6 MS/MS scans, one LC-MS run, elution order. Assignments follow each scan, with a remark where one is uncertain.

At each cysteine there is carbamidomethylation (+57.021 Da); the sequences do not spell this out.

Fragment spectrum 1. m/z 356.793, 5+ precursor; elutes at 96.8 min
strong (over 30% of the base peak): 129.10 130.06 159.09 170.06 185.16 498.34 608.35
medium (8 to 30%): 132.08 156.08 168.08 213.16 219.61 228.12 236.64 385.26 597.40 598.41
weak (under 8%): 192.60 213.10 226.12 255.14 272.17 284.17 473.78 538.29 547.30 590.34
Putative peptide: KNWAWEEVKPQVHK at M+1 [0.60]; else anything else [0.40]
Fragment annotation: 129.10 y(1)-H2O; 159.09 Imm-W; 226.12 b(2)-NH3; 284.17 y(2); 473.78 y(8)-H2O^2; 538.29 y(9)-H2O^2; 547.30 y(9)^2; 608.35 y(5)

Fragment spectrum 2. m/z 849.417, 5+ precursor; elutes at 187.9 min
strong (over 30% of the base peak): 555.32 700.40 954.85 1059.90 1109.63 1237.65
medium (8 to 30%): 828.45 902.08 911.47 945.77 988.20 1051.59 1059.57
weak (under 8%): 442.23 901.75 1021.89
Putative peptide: ALAQFMINLHTGEHGYEEHYTPYMVQAPALQGTGQLPK at M+2 [0.50]; else anything else [0.50]
Fragment annotation: 555.32 y(11)^2; 700.40 y(7); 828.45 y(8); 901.75 b(23)^3; 902.08 b(23)^3+i; 1109.63 y(11)

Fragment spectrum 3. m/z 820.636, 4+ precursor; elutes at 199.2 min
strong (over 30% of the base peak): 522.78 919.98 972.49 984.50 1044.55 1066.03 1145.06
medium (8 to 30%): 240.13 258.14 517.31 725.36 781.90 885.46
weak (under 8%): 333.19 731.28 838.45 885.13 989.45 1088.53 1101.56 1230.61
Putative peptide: DIGSVGQFAGGVPAMCDGVTQGEPGMELAIASR at M+2 [0.40]; else EVGSVGQFAGGVPAMCDGVTQGEPGMELAIASR at M+2 [0.10]; else DVGSVGQFAGGVPAM[+15.9949]CDGVTQGEPGMELAIASR [0.05]; else anything else [0.45]
The evidence is split between these peptides.
Fragment annotation for the first candidate: 258.14 a(3); 333.19 y(3); 517.31 y(5); 522.78 y(10)^2; 989.45 b(11); 1044.55 y(10); 1088.53 b(12); 1230.61 y(12)

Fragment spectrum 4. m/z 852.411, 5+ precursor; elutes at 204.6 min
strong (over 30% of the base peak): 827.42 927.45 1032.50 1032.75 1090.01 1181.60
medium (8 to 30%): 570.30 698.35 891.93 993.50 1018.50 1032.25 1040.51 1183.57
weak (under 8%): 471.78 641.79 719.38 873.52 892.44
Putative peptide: MGGLELGHGSDLDLVFIHDGDPQAETDGAKPIDSAQFFTR at M+1 [0.80]; else MGGLELGHGSDLDLVFIHDGDPQ[+0.9840]AETDGAKPIDSAQFFTR [0.10]
The extra dalton could be deamidation or an isotope peak.
Fragment annotation for the first candidate: 570.30 y(4); 641.79 b(13)^2; 698.35 y(5); 719.38 y(13)^2; 827.42 y(15)^2; 891.93 y(16)^2; 927.45 y(17)^2; 1032.50 b(20)^2; 1090.01 b(21)^2; 1181.60 y(10); 1183.57 y(22)^2

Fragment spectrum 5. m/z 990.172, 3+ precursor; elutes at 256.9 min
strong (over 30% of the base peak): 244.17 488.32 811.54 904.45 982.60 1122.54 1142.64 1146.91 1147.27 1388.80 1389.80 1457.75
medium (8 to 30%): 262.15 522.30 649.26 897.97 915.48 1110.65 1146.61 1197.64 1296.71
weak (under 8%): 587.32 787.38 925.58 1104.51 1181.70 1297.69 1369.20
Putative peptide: SM[+15.9949]PGYPFGSVVPYCLDAQGNPLILISR at M+1 [0.90]
Formula: C134H207N33O39S2 | Stretches of unproven order: S1-P6, F7-V11, P12-L15, P21-I23, S26-R27
Fragment annotation: 262.15 y(2); 488.32 y(4); 587.32 internal PFGSVV; 649.26 b(6); 811.54 y(7); 915.48 y(16)^2; 925.58 y(8); 982.60 y(9); 1110.65 y(10); 1181.70 y(11); 1296.71 y(12)

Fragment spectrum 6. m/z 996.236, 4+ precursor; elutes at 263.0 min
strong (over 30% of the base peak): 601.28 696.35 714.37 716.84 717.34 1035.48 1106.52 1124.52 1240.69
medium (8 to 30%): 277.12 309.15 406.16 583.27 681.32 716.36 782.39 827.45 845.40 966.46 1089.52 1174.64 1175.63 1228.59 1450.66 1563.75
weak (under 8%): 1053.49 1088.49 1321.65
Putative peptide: IIGMTTYGESAPASALFEEFGFTLENILGTAEELLED at M+3 [0.55]; else anything else [0.45]
Fragment annotation: 406.16 internal FEE; 966.46 b(9); 1035.48 b(10)-H2O; 1053.49 b(10); 1089.52 y(10); 1106.52 b(11)-H2O; 1124.52 b(11); 1450.66 b(15); 1563.75 b(16)

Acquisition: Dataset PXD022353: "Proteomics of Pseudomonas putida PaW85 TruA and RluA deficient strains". Material from Pseudomonas putida KT2440 was analysed. Conditions of this sample: strain: PaW85 (KT2440 isogenic); material: whole cells; genotype: rluA deletion; medium: M9 glucose + casamino acids; time: mid-log phase. Digestion enzyme: trypsin. The data come from LTQ Orbitrap XL.